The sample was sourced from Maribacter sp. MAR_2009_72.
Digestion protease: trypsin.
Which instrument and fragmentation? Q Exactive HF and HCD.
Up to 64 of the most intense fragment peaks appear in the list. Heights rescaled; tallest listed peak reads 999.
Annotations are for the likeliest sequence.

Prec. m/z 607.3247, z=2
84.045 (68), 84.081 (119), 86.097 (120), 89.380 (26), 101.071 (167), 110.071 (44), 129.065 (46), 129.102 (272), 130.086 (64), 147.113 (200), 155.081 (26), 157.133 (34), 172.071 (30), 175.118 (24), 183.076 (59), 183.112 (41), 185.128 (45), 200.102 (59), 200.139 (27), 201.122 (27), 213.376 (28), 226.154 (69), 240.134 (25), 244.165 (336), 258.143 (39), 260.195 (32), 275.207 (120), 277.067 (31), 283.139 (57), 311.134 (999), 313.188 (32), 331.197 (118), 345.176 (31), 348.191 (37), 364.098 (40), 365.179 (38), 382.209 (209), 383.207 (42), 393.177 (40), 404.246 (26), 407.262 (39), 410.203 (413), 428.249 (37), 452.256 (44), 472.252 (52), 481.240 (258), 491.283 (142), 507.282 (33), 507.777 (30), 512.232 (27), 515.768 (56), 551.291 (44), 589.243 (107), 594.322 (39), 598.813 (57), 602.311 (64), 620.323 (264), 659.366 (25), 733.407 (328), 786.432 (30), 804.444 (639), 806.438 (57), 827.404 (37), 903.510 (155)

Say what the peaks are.
- 147.113: y1
- 275.207: y2
- 404.246: y3
- 491.283: y4
- 620.323: y5
- 733.407: y6
- 804.444: y7
- 903.510: y8
- 452.256: y8++
- 183.076: b2
- 311.134: b3
- 410.203: b4
- 481.240: b5
- 594.322: b6
- 129.102: y1-H2O
- 130.086: y1-NH3
- 602.311: y5-H2O
- 786.432: y7-H2O
- 507.282: y9-H2O++
- 507.777: y9-NH3++
- 393.177: b4-NH3
- 84.045: a1
- 155.081: a2
- 283.139: a3
- 382.209: a4
- 598.813: precursor-NH3++
- 157.133: AI-CO internal
- 185.128: AI internal
- 200.102: AQ internal
- 240.134: EK-H2O internal
- 258.143: EK internal
- 345.176: SEK internal
- 84.081: immonium K-NH3
- 86.097: immonium L/I
- 101.071: immonium Q

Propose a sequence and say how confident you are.
[Gln->pyro-Glu]-QAQVAIESEKK, 99%

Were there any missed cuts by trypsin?
Missed sites: 1, after K10.

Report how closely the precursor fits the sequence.
From the calculated m/z, 607.3248, an error of -0.1 ppm follows.